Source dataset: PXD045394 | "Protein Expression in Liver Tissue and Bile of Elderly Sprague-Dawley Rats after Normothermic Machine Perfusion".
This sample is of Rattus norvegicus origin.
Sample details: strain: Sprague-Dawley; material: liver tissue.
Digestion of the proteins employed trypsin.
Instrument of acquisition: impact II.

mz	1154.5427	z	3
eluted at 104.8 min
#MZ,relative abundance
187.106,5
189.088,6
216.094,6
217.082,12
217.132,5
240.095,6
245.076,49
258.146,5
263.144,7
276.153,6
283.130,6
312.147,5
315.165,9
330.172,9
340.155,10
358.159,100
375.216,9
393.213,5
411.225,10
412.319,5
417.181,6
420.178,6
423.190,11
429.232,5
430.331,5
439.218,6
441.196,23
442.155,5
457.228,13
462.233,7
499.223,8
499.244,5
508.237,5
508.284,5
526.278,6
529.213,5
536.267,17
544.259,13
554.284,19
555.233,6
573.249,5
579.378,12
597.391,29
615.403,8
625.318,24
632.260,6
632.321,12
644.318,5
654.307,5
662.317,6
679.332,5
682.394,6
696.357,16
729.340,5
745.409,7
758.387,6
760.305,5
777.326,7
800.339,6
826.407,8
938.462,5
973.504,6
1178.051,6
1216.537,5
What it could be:
1. EDLVSQGFTEFTIEDFHNTFMDLIEQVEK (fairly confident, 90%)
Modified residues: none
Monoisotopic mass: 3460.6021 Da
Precursor error: +1.2 ppm
Intensity explained: 39%
Cleavages seen: 9 of 28
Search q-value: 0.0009
Precursor neutral mass: 3460.606 Da
Order not fixed by the main ion series: E1-D2, Q6-G7, F8-M21, D22-L23, E25-V27, E28-K29
Ion assignments: 276.153 is y2, 632.321 is y5, 745.409 is y6, 973.504 is y8, 245.076 is b2, 358.159 is b3, 457.228 is b4, 544.259 is b5, 729.340 is b7, 258.146 is y2-H2O, 439.218 is b4-H2O, 654.307 is b6-H2O, 217.082 is a2, 429.232 is a4, 315.165 is int. VSQ